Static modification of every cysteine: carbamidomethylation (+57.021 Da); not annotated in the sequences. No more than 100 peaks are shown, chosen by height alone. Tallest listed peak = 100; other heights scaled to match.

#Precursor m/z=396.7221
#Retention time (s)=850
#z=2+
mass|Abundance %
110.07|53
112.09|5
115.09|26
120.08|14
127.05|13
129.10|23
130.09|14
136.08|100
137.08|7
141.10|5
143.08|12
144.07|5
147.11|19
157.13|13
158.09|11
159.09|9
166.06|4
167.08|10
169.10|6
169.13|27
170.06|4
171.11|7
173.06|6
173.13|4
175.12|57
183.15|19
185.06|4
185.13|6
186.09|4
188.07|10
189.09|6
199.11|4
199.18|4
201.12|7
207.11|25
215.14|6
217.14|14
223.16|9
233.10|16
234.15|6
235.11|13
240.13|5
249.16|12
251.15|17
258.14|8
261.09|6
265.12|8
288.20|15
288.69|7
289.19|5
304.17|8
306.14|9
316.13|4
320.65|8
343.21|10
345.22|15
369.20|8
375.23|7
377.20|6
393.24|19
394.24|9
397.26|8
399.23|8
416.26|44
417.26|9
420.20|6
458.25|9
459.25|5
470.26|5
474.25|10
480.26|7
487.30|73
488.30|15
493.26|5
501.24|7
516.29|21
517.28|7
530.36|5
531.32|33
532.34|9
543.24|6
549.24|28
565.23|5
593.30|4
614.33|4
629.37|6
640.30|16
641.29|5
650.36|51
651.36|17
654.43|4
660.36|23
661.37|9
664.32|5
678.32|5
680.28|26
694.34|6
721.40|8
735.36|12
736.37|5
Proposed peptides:
1. AAYAAGIR, 0.99
Precursor mass error: +0.8 ppm
Matched intensity: 35%
Cleavages seen: 6 of 7
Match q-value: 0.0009
Protein: Uridine phosphorylase (UPP1, F1N0Y0)
Species: Bos taurus
Neutral mass: 791.430 Da
Residues whose order the peaks leave open: G6-I7
What each peak is:
175.12	y1
345.22	y3
416.26	y4
487.30	y5
650.36	y6
721.40	y7
143.08	b2
306.14	b3
158.09	y1-NH3
399.23	y4-NH3
115.09	a2
112.09	imm(R-NH3)
136.08	imm(Y)
137.08	imm(Y) iso1
417.26	y4 iso1
488.30	y5 iso1
651.36	y6 iso1

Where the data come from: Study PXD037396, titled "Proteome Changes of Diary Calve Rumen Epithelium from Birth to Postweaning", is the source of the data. The sample is from Bos taurus. Recorded for this sample: strain: Holstein; material: rumen epithelium. The proteins were cleaved with trypsin. Peptides were fragmented with HCD and the spectra were recorded on Q Exactive HF.